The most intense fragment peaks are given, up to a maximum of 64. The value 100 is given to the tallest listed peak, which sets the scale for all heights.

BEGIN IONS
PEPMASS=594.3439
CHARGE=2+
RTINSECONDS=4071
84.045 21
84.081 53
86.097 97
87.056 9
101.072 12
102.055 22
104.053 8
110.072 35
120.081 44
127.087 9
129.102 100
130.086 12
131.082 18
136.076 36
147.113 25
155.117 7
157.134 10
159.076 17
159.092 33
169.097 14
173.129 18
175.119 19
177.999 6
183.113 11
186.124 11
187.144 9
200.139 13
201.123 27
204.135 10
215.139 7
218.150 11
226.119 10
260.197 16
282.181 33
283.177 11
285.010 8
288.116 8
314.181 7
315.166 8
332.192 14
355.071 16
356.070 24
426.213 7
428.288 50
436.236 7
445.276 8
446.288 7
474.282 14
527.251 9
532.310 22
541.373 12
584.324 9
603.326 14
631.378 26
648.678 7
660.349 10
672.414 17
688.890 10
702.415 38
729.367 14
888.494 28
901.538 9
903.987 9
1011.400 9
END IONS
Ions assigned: 129.10: y1-H2O | 86.10: Imm-L/I | 84.08: Imm-K-NH3 | 702.42: y7 | 159.09: Imm-W | 282.18: b3-H2O | 888.49: y8 | 201.12: b2 | 631.38: y6 | 147.11: y1 | 532.31: y5 | 84.05: Imm-Q-NH3 | 173.13: a2 | 332.19: y3 | 101.07: Imm-Q | 130.09: y1-NH3 | 186.12: y2-H2O | 183.11: b2-H2O | 204.14: y2 | 445.28: y4 | 315.17: y3-NH3 | 314.18: y3-H2O | 436.24: y8-NH3^2+
Candidate peptides:
1. LSVWAVSLQGK [0.99]
Chemical formula: C55H90N14O15
Cleavages seen: 9 of 10

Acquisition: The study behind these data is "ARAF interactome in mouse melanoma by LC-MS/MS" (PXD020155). This sample is of Mus musculus origin. Recorded for this sample: strain: NRAS-mutated mouse melanoma cells; material: cultured melanoma cells; medium: HAM F-12 with 10% fetal bovine serum; extract: anti-ARAF immunoprecipitation, on-bead tryptic digest. The enzyme used for digestion was trypsin. Acquisition: HCD on Q Exactive HF-X.